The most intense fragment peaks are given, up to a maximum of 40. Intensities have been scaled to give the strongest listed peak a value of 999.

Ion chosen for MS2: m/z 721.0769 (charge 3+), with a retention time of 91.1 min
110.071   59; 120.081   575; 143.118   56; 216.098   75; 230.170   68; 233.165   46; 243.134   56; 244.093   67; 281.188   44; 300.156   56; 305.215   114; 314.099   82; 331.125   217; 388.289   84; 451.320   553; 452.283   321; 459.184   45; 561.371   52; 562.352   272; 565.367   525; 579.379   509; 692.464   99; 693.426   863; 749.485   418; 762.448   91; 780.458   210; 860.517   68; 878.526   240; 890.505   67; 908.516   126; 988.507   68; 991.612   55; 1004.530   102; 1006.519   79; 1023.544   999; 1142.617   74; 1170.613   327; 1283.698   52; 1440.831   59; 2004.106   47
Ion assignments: y1 (451.320), y2 (579.379), y3 (692.464), y4 (749.485), y5 (878.526), y6 (991.612), b1 (452.283), b2 (565.367), b3 (693.426), b4 (780.458), b5 (908.516), b6 (1023.544), b7 (1170.613), b8 (1283.698), y2-H2O (561.371), y2-NH3 (562.352), y5-H2O (860.517), b4-H2O (762.448), b5-H2O (890.505), b6-NH3 (1006.519), a7 (1142.617), QS internal (216.098), LE internal (243.134), QD internal (244.093), LEG internal (300.156), SQD internal (331.125), QSQD internal (459.184), immonium F (120.081), intact tag (305.215)
Call: (tmtpro)-FIQSQDFLEGLQK(tmtpro) [0.99]
Chemical formula: C87[13C]14H159N19[15N]4O28
Bond coverage: 12 of 12
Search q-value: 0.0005
Protein's organism: Rattus norvegicus
Cleavage: one end was not made by the enzyme
Stretches of unproven order: none

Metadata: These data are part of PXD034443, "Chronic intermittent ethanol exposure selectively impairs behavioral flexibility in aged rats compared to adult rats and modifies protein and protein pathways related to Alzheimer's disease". Species: Rattus norvegicus. The sample: material: hippocampus; time: young adult (8 weeks old at start); tmt mix: ethanol gavage and water gavage rats; fraction: 10. Enzyme: trypsin. The spectra were recorded on Q Exactive HF.